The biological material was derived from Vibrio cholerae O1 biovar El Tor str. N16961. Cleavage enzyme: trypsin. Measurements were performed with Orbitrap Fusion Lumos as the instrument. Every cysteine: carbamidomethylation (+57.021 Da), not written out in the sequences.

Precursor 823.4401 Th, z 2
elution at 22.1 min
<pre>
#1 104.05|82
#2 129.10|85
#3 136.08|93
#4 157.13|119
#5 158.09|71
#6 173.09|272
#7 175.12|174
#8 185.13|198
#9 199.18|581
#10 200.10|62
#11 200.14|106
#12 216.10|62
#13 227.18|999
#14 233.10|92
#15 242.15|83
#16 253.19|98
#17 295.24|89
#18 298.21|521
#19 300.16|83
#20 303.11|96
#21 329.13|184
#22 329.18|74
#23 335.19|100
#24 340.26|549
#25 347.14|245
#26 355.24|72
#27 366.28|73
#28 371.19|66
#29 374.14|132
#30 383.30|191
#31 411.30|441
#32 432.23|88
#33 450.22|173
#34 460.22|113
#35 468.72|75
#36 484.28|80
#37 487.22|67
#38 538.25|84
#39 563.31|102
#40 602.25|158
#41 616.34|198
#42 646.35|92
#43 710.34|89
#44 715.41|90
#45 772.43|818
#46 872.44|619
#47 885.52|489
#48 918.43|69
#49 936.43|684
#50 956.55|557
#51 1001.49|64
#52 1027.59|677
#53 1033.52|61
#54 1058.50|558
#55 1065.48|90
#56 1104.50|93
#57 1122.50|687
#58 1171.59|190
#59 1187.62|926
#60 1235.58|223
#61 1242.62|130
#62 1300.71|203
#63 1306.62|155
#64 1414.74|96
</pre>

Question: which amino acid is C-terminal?
K, that is, lysine.

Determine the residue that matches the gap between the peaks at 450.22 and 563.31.
Measured gap 113.09 versus residue mass 113.08: a match to leucine or isoleucine (L/I).

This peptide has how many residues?
Length: 15 residues.

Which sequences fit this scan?
1. LLLAIGEPEM[Oxidation]IDTSK	0.99

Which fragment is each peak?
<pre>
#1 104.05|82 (immonium M)
#2 129.10|85 (y1-H2O)
#3 136.08|93 (n/a)
#4 157.13|119 (n/a)
#5 158.09|71 (n/a)
#6 173.09|272 (n/a)
#7 175.12|174 (n/a)
#8 185.13|198 (n/a)
#9 199.18|581 (a2)
#10 200.10|62 (n/a)
#11 200.14|106 (n/a)
#12 216.10|62 (n/a)
#13 227.18|999 (b2)
#14 233.10|92 (n/a)
#15 242.15|83 (AIG internal)
#16 253.19|98 (n/a)
#17 295.24|89 (n/a)
#18 298.21|521 (LLA internal)
#19 300.16|83 (IGE internal)
#20 303.11|96 (n/a)
#21 329.13|184 (n/a)
#22 329.18|74 (n/a)
#23 335.19|100 (y3)
#24 340.26|549 (b3)
#25 347.14|245 (n/a)
#26 355.24|72 (LAIG internal)
#27 366.28|73 (n/a)
#28 371.19|66 (AIGE internal)
#29 374.14|132 (PEM[Oxidation] internal)
#30 383.30|191 (a4)
#31 411.30|441 (b4)
#32 432.23|88 (n/a)
#33 450.22|173 (y4)
#34 460.22|113 (n/a)
#35 468.72|75 (y8²⁺)
#36 484.28|80 (n/a)
#37 487.22|67 (PEM[Oxidation]I internal)
#38 538.25|84 (n/a)
#39 563.31|102 (y5)
#40 602.25|158 (PEM[Oxidation]ID internal)
#41 616.34|198 (n/a)
#42 646.35|92 (n/a)
#43 710.34|89 (y6)
#44 715.41|90 (n/a)
#45 772.43|818 (n/a)
#46 872.44|619 (y8-CH4SO)
#47 885.52|489 (n/a)
#48 918.43|69 (y8-H2O)
#49 936.43|684 (y8)
#50 956.55|557 (n/a)
#51 1001.49|64 (y9-CH4SO)
#52 1027.59|677 (n/a)
#53 1033.52|61 (n/a)
#54 1058.50|558 (y10-CH4SO)
#55 1065.48|90 (y9)
#56 1104.50|93 (n/a)
#57 1122.50|687 (y10)
#58 1171.59|190 (y11-CH4SO)
#59 1187.62|926 (n/a)
#60 1235.58|223 (y11)
#61 1242.62|130 (y12-CH4SO)
#62 1300.71|203 (n/a)
#63 1306.62|155 (y12)
#64 1414.74|96 (n/a)
</pre>

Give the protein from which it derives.
Serine/threonine kinase YeaG (VC_1872, Q9KQX5), residues 42 to 56.

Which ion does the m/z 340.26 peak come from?
m/z 340.26 is assigned as b3, that is, the first 3 residues (LLL), charge 1+.

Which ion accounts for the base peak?
You are looking at b2 at m/z 227.18, which corresponds to the first 2 residues (LL), charge 1+.